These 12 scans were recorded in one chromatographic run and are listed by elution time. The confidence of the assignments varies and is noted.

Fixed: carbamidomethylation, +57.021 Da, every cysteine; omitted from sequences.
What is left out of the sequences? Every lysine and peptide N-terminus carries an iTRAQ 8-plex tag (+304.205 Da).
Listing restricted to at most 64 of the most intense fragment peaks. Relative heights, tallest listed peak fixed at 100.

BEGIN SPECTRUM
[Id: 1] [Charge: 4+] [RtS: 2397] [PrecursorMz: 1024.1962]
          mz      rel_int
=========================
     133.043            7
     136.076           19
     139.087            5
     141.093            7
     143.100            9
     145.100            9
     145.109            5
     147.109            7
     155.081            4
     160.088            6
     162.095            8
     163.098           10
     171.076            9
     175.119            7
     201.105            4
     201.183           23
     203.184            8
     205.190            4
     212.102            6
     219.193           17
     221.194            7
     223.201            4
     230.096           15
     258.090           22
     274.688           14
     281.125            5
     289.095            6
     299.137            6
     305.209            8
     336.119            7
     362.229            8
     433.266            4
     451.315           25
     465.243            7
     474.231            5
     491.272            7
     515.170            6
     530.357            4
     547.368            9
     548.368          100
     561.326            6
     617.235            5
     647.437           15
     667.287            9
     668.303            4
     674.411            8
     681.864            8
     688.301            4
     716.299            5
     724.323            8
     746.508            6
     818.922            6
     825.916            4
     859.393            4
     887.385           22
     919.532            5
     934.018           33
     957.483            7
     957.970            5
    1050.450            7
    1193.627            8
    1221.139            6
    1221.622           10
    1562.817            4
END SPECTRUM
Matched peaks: [(451.32, "y1+ +K"), (548.37, "y2+ +P"), (274.69, "y2++"), (647.44, "y3+ +V"), (746.51, "y4+ +V"), (681.86, "y11++"), (465.24, "b1+ +C"), (724.32, "b4+ +SDG"), (887.39, "b5+ +Y"), (1050.45, "b6+ +Y"), (530.36, "y2-H2O+"), (859.39, "a5+"), (212.10, "internal-PGG"), (299.14, "internal-PGGS"), (336.12, "internal-DGY"), (515.17, "internal-PCPC"), (133.04, "Imm-C(cam)"), (136.08, "Imm-Y")]
Likeliest peptide: CSDGYYGDSTAGTSSDCQPCPCPGGSSCAVVPK as its M+1 isotope - 90%

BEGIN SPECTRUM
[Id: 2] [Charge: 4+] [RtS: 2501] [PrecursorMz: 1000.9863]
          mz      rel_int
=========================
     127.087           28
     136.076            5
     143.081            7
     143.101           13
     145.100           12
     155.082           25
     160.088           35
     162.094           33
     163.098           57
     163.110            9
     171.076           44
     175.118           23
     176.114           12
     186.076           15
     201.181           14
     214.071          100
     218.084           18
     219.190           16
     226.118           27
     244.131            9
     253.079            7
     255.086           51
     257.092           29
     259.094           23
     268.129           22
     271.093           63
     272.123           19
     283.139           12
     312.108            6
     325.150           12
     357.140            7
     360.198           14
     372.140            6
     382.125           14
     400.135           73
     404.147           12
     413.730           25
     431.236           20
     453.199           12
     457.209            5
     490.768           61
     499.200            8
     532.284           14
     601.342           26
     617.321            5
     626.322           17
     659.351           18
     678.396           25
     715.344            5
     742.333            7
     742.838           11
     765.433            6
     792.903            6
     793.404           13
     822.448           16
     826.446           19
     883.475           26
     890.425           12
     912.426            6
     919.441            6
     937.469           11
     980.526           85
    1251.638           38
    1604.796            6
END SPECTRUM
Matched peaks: [(175.12, "y1+ +R"), (826.45, "b4+"), (883.48, "b5+ +G"), (937.47, "b6-NH3+")]
Likeliest peptide: FM[Oxidation]LNGALTIGTMDGANVEMAEEAGEENLFIFGMR as its M+2 isotope - 45%; or FM[Oxidation]LNGALTIGTMDGANVEMAEEAGEEN[Deamidated]LFIFGMR as its M+1 isotope - 5%

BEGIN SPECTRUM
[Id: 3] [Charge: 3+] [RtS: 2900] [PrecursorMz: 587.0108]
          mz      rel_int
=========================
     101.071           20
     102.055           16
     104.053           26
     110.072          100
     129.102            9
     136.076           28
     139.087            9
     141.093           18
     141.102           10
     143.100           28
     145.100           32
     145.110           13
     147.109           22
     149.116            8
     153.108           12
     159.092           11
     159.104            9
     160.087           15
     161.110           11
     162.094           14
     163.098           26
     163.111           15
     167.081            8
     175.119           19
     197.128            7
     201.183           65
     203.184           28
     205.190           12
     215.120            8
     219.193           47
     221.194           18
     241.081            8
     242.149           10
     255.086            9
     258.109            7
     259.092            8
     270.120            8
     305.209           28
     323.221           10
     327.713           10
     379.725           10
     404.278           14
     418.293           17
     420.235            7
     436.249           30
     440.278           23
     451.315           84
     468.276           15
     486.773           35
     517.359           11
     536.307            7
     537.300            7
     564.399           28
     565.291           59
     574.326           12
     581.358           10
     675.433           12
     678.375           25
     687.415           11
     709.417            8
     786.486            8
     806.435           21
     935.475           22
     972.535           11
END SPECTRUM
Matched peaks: [(175.12, "y1+ +R"), (574.33, "y5+"), (687.42, "y6+ +L"), (786.49, "y7+ +V"), (379.73, "b4++"), (972.54, "b6+ +VD"), (486.77, "b6++"), (536.31, "b7++ +V"), (101.07, "Imm-Q"), (102.06, "Imm-E")]
Likeliest peptide: REAPVDVLTQIGR as its M+1 isotope - 65%

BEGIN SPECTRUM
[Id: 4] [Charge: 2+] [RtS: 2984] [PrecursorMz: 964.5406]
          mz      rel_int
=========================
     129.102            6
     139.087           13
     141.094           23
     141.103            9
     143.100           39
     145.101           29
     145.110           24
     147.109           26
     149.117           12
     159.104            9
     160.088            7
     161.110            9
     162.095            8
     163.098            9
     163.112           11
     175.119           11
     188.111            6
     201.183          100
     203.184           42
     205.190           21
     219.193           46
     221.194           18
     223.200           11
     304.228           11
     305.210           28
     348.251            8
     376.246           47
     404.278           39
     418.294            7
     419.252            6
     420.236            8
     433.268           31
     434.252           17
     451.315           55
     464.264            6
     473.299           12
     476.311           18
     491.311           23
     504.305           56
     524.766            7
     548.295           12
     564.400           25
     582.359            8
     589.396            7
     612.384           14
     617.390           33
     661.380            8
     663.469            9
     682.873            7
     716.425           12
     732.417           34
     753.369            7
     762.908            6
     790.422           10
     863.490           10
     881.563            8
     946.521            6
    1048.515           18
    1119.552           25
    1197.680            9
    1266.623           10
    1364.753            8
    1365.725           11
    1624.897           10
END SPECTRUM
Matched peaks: [(451.32, "y1+ +K"), (582.36, "y2+ +M"), (434.25, "b1+ +E"), (548.30, "b2+ +N"), (661.38, "b3+ +L"), (790.42, "b4+ +E"), (1048.52, "b6+ +EE"), (1119.55, "b7+ +A"), (305.21, "cleaved tag")]
Likeliest peptide: ENLEEEAIIMK as its M+1 isotope - 90%

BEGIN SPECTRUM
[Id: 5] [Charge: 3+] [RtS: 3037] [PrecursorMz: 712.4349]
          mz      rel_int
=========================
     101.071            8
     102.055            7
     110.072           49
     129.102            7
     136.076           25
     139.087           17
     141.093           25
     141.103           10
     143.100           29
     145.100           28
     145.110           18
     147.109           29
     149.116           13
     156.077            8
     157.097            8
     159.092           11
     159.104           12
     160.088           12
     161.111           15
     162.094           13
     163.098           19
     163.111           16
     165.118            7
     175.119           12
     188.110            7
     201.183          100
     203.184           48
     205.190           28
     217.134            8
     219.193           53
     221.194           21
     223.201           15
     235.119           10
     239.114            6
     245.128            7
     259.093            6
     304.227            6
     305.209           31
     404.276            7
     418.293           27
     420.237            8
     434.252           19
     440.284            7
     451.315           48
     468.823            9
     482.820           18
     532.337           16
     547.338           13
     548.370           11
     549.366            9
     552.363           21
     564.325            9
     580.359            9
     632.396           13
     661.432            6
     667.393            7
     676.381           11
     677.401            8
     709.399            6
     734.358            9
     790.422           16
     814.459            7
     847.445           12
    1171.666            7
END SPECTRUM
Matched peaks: [(451.32, "y1+ +K"), (552.36, "y2+ +T"), (667.39, "y3+ +D"), (814.46, "y4+ +F"), (1171.67, "y7+ +PFL"), (418.29, "b1+ +L"), (532.34, "b2+ +N"), (482.82, "b3++ +K"), (661.43, "b6++ +PFL"), (305.21, "cleaved tag")]
Likeliest peptide: LNKPFLFDTK - 90%

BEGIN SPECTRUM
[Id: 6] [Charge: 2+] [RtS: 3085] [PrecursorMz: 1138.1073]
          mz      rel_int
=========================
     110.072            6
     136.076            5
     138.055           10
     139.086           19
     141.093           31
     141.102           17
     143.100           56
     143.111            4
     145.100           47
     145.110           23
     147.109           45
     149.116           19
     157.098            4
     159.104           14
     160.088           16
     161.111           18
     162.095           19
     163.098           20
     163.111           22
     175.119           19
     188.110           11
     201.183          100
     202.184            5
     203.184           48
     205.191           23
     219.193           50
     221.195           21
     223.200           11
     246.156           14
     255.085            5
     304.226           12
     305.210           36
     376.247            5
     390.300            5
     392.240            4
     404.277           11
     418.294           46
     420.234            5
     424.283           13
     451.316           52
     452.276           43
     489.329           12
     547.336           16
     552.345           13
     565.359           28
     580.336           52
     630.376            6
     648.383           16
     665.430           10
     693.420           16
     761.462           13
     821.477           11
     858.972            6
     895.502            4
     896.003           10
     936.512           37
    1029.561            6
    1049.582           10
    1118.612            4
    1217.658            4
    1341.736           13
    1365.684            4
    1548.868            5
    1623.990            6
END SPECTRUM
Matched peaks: [(451.32, "y1+ +K"), (565.36, "y2+ +N"), (452.28, "b1+ +F"), (580.34, "b2+ +Q"), (693.42, "b3+ +I"), (821.48, "b4+ +Q"), (936.51, "b5+ +D"), (1049.58, "b6+ +I"), (1118.61, "b7-H2O+"), (1217.66, "b8-H2O+"), (424.28, "a1+"), (552.35, "a2+"), (665.43, "a3+"), (305.21, "cleaved tag")]
Likeliest peptide: FQIQDISVETEDNK as its M+1 isotope - 99%

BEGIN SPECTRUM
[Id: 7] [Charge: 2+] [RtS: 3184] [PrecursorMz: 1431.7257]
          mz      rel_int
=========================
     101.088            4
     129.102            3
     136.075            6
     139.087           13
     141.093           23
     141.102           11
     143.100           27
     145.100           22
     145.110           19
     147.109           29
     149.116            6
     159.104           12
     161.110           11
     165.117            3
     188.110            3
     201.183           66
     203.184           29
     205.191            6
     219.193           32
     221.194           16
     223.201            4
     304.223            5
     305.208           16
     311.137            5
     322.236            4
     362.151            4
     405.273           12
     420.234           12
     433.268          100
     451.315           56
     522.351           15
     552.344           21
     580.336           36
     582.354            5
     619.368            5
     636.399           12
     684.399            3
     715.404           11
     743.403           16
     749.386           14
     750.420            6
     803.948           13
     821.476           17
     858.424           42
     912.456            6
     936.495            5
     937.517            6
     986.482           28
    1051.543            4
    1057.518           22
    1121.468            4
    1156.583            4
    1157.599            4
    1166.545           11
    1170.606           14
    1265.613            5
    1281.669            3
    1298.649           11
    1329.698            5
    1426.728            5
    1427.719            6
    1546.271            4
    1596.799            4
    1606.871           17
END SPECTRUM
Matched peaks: [(451.32, "y1+ +K"), (522.35, "y2+ +A"), (636.40, "y3+ +N"), (821.48, "y5+ +AN"), (936.50, "y6+ +D"), (1051.54, "y7+ +D"), (1166.55, "y8+ +D"), (1265.61, "y9+ +V"), (433.27, "b1+ +Q"), (580.34, "b2+ +F"), (743.40, "b3+ +Y"), (858.42, "b4+ +D"), (986.48, "b5+ +Q"), (1057.52, "b6+ +A"), (1170.61, "b7+ +L"), (1298.65, "b8+ +Q"), (1426.73, "b9+ +Q"), (1596.80, "b11+ +AV"), (619.37, "y3-NH3+"), (405.27, "a1+"), (552.34, "a2+"), (715.40, "a3+"), (311.14, "internal-FY"), (136.08, "Imm-Y"), (305.21, "cleaved tag")]
Likeliest peptide: QFYDQALQQAVVDDDANNAK as its M+1 isotope - 99%

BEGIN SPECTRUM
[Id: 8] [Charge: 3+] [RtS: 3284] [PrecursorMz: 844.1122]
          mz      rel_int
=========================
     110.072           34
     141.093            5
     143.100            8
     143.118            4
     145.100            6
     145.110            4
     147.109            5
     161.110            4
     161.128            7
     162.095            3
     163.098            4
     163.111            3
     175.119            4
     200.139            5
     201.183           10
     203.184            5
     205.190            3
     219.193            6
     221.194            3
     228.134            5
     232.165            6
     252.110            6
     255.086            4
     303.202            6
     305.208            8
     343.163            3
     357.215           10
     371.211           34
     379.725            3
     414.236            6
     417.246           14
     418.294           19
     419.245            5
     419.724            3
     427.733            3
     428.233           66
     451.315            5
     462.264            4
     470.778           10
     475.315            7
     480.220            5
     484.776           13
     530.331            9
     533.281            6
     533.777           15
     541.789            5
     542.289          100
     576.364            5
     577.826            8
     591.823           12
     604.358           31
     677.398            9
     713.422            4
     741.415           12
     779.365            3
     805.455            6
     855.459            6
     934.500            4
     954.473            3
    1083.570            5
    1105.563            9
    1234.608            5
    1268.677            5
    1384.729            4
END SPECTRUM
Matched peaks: no ion series assigned
Likeliest peptide: no confident match

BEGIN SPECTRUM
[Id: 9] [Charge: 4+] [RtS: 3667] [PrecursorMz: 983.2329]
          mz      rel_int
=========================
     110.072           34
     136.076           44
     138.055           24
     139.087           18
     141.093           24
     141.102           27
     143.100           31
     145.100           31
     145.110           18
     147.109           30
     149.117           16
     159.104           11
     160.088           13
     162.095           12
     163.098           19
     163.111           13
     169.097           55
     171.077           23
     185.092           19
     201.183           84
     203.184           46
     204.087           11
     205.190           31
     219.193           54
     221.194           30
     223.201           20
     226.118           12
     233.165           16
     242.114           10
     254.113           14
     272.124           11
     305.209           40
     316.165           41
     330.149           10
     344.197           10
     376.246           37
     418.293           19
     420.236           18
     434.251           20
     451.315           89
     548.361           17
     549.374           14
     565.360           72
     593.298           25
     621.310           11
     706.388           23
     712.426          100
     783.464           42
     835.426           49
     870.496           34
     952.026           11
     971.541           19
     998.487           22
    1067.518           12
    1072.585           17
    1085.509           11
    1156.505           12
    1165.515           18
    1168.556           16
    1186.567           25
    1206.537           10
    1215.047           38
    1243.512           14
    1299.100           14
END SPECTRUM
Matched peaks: [(451.32, "y1+ +K"), (565.36, "y2+ +N"), (712.43, "y3+ +F"), (783.46, "y4+ +A"), (870.50, "y5+ +S"), (971.54, "y6+ +T"), (1072.59, "y7+ +T"), (376.25, "b1+ +A"), (593.30, "b3+ +GC"), (706.39, "b4+ +L"), (835.43, "b5+ +E"), (998.49, "b6+ +Y"), (1085.51, "b7+ +S"), (1186.57, "b8+ +T"), (1165.52, "b18++"), (1215.05, "b19++ +V"), (1299.10, "b21++ +PA"), (1067.52, "b7-H2O+"), (1168.56, "b8-H2O+"), (1156.51, "b18-H2O++"), (1206.54, "b19-NH3++"), (141.10, "internal-PA-CO"), (169.10, "internal-PA"), (226.12, "internal-PQ"), (316.17, "internal-PAF"), (110.07, "Imm-H"), (136.08, "Imm-Y")]
Likeliest peptide: AGCLEYSTPQGQDCGHTYVPAFITTSAFNK as its M+1 isotope - 99%

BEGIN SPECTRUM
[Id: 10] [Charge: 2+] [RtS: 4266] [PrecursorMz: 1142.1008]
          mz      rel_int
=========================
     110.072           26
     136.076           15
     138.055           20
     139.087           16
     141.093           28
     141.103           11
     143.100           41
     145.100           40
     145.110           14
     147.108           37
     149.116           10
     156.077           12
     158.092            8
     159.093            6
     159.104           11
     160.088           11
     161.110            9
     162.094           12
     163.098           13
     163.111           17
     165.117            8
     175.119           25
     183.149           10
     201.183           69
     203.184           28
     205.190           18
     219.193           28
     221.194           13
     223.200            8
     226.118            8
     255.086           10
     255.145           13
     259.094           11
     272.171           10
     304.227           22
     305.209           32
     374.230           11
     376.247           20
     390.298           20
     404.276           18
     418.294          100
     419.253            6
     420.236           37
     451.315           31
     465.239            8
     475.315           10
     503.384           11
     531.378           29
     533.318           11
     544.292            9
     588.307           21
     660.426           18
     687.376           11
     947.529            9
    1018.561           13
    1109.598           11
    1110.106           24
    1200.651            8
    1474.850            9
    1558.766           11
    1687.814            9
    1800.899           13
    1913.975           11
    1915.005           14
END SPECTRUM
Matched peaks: [(175.12, "y1+ +R"), (272.17, "y2+ +P"), (588.31, "y6+"), (687.38, "y7+ +V"), (947.53, "y9+ +FL"), (1018.56, "y10+ +A"), (418.29, "b1+ +L"), (531.38, "b2+ +L"), (660.43, "b3+ +E"), (158.09, "y1-NH3+"), (255.15, "y2-NH3+"), (1687.81, "y16-CH4SO+"), (1800.90, "y17-CH4SO+"), (390.30, "a1+"), (503.38, "a2+"), (1109.60, "precursor-CH4SO++"), (305.21, "cleaved tag"), (1110.11, "precursor-CH4SO++ iso1")]
Likeliest peptide: LLEM[Oxidation]EEQAAFLVGSATPR as its M+1 isotope - 98%

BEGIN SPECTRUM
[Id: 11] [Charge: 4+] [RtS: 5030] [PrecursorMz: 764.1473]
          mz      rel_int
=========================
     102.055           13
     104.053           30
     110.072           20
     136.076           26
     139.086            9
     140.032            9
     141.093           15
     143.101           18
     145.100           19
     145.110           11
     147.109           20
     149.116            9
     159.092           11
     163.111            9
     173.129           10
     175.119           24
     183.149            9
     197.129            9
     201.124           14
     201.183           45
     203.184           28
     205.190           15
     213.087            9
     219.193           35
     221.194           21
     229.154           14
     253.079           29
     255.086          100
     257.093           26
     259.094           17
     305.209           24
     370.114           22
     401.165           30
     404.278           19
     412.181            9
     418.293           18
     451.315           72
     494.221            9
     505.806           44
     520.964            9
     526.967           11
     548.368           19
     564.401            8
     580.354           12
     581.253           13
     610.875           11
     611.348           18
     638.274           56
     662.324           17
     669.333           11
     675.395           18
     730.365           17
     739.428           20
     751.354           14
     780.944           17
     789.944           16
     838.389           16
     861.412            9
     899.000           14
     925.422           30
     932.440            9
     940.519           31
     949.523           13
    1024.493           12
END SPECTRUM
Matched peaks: [(175.12, "y1+ +R"), (494.22, "y4+ +GMM"), (581.25, "y5+ +S"), (638.27, "y6+ +G"), (751.35, "y7+ +L"), (838.39, "y8+ +S"), (925.42, "y9+ +S"), (1024.49, "y10+ +V"), (505.81, "b4++"), (610.88, "b6++ +PL"), (675.40, "b7++ +E"), (739.43, "b8++ +Q"), (789.94, "b9++ +T"), (899.00, "b11++ +FA"), (949.52, "b12++ +T"), (780.94, "b9-H2O++"), (940.52, "b12-H2O++"), (102.06, "Imm-E"), (104.05, "Imm-M")]
Likeliest peptide: GSEKPLEQTFATMVSSLGSGMMR as its M+1 isotope - 99%

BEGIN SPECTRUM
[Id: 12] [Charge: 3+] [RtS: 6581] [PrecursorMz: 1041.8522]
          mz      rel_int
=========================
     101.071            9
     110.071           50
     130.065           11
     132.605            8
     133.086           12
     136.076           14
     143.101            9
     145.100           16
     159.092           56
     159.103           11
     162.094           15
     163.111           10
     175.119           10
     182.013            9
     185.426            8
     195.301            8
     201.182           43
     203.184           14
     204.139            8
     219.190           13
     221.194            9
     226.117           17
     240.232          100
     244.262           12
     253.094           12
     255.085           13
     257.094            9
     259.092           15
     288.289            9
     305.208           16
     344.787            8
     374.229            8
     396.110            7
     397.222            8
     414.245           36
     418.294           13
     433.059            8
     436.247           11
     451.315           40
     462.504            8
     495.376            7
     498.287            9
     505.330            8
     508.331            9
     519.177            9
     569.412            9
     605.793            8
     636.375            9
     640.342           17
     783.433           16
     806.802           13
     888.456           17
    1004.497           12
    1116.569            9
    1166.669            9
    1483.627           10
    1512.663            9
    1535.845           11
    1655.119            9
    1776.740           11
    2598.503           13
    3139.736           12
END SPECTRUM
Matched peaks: [(175.12, "y1+ +R"), (159.10, "y3++ +AA"), (414.25, "y4+ +P"), (640.34, "y6+ +PE"), (888.46, "y8+ +FT"), (1116.57, "y10+ +LD"), (505.33, "b2+ +SL"), (636.38, "b3+ +M"), (783.43, "b4+ +F"), (397.22, "y4-NH3+"), (101.07, "Imm-Q"), (110.07, "Imm-H"), (159.09, "Imm-W")]
Likeliest peptide: SLMFMQWGQLLDHDLDFTPEPAAR as its M+1 isotope - 85%

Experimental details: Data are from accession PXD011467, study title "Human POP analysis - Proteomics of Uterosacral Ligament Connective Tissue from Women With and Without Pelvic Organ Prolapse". Sample source (organism): Homo sapiens. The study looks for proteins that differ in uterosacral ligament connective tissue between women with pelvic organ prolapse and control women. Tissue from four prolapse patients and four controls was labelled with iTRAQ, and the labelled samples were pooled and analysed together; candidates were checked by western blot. Experimental condition: material: uterosacral ligament connective tissue. Proteolytic enzyme: trypsin. What were the spectra measured on? Q Exactive.